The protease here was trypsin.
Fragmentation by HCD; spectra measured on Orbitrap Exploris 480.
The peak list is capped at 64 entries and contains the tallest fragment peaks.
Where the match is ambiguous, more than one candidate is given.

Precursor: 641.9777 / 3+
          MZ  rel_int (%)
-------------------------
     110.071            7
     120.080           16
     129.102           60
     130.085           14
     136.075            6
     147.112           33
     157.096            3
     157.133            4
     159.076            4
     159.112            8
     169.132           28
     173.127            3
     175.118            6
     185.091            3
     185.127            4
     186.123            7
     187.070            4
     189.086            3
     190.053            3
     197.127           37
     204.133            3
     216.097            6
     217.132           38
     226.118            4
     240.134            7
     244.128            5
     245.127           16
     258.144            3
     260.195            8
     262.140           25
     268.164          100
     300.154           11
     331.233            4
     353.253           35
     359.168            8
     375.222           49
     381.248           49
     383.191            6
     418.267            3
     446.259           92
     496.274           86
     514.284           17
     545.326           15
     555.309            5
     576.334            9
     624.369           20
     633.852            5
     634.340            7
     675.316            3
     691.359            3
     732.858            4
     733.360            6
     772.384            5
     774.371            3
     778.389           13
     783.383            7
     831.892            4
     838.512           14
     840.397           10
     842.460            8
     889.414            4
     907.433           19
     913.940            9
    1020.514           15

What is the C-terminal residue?
Lysine, written K.

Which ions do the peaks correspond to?
m/z 120.08: imm(F)
m/z 129.10: y1-H2O
m/z 130.09: y1-NH3
m/z 147.11: y1
m/z 217.13: a2
m/z 245.13: b2
m/z 260.20: y2
m/z 331.23: y3
m/z 359.17: b3
m/z 418.27: y4
m/z 576.33: y6
m/z 691.36: y7
m/z 732.86: y15++
m/z 733.36: y15++ M+1
m/z 774.37: y16-H2O++
m/z 778.39: y8
m/z 783.38: y16++
m/z 831.89: y17-NH3++
m/z 840.40: y17++
m/z 889.41: b18++
m/z 907.43: y9
m/z 913.94: y18++
m/z 1020.51: y10

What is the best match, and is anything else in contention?
- PFNTGSDGKIESDASSALK (very high, 99%)

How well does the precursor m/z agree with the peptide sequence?
Using the theoretical m/z of 641.9813, one obtains an error of -5.6 ppm.